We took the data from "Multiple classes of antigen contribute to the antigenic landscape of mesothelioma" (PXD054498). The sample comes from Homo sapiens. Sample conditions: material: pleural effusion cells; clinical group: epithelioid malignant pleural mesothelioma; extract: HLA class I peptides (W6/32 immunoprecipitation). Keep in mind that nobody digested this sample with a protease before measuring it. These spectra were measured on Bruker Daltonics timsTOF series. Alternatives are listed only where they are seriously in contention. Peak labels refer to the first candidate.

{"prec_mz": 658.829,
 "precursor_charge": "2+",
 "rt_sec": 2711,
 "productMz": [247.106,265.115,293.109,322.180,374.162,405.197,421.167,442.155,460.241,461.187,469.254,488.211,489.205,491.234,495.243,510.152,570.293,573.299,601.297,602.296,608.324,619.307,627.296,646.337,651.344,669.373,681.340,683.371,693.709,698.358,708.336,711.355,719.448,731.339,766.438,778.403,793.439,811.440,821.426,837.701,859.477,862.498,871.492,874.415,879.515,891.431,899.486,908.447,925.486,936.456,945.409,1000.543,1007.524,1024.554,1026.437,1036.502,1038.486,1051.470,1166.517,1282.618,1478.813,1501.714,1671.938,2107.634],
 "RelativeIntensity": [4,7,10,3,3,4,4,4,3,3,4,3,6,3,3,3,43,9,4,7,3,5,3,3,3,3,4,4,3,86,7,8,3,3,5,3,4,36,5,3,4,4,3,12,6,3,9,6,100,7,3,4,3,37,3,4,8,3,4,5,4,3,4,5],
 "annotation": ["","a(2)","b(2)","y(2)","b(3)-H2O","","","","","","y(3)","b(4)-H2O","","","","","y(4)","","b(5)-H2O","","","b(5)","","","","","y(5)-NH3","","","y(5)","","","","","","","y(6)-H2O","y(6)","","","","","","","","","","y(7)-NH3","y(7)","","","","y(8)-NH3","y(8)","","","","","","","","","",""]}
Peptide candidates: {"EYVNIQTFRF": "99%"}
Backbone bonds with an ion: 7 of 9; Species: Homo sapiens